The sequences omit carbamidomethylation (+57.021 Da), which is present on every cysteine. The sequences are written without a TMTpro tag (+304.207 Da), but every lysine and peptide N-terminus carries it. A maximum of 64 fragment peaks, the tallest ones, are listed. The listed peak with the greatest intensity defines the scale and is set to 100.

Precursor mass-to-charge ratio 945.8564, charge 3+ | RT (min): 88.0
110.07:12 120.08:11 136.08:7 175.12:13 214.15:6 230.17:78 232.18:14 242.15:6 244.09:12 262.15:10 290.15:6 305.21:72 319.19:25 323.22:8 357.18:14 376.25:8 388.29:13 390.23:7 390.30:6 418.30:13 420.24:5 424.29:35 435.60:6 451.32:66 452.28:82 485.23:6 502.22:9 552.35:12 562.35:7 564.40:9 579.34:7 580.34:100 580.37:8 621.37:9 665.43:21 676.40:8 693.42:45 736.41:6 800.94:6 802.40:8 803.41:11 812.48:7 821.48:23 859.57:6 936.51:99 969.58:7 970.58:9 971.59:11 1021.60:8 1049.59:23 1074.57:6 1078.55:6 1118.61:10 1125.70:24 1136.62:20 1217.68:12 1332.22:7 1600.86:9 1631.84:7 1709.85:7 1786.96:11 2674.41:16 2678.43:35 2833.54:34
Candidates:
1) FQIQDISVETEDNKEK	99%
Monoisotopic mass: 2834.5483 Da | Share of listed intensity explained: 62% | Cleavages seen: 12 of 15 | Observed mass: 2834.547 Da
Matched peaks: 580.34 [b2], 936.51 [b5], 452.28 [b1], 305.21 [cleaved tag], 451.32 [y1], 693.42 [b3], 424.29 [a1], 821.48 [b4], 1049.59 [b6], 665.43 [a3], 1136.62 [b7], 357.18 [int IQD], 244.09 [int QD], 552.35 [a2], 1217.68 [b8-H2O], 1786.96 [y10], 120.08 [imm F], 1118.61 [b7-H2O], 1600.86 [y8], 621.37 [y5²⁺], 1021.60 [a6], 676.40 [b3-NH3], 562.35 [y2-H2O], 1709.85 [b12], 800.94 [y8²⁺], 736.41 [y7²⁺], 214.15 [int QI-CO], 485.23 [int QIQD], 242.15 [int QI]

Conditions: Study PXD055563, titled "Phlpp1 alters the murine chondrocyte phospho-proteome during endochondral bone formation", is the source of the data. In terms of species, the sample is from Mus musculus. The sample: material: chondrocytes; extract: total protein (unenriched); fraction: 03. Digested with trypsin. The instrument used was Orbitrap Fusion Lumos.